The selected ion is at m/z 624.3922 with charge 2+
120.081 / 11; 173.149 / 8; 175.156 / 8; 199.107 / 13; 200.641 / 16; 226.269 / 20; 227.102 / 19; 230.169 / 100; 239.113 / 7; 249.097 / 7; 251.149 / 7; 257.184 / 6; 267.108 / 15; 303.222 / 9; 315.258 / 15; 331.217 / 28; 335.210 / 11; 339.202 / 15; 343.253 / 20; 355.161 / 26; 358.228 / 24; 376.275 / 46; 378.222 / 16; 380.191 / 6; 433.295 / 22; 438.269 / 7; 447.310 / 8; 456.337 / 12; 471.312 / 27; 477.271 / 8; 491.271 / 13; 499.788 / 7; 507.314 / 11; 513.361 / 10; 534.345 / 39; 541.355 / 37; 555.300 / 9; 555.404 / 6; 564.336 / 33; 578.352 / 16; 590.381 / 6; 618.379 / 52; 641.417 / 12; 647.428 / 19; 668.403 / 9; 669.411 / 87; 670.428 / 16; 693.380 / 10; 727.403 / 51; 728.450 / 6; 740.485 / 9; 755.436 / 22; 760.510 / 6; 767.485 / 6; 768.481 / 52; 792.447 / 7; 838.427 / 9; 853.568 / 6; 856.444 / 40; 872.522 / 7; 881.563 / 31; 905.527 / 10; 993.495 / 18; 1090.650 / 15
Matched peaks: {"376.275": "y1", "447.310": "y2", "578.352": "y3", "693.380": "y4", "792.447": "y5", "905.527": "y6", "343.253": "b1", "456.337": "b2", "555.404": "b3", "670.428": "b4", "315.258": "a1", "230.169": "intact tag"}
Proposed peptide: [+229.1629]-ILVDMAK[+229.1629] [90%]
Mods: a TMT 6/10/11-plex tag on the N-terminus and a TMT 6/10/11-plex tag on K7 | Formula: C51[13C]8H104N10[15N]2O14S | Calculated mass: 1246.7725 Da | Precursor error: -2.1 ppm | Bonds covered: 6 of 6 | Protein: Bifunctional 3'-5' exonuclease/ATP-dependent helicase WRN (WRN, Q14191) | Protein positions: 1183-1189 | Measured neutral mass: 1246.770 Da

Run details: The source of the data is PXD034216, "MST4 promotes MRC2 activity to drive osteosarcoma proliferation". In terms of species, the sample is from Homo sapiens. Peptides were generated by digestion with trypsin. Acquisition: HCD on Orbitrap Fusion.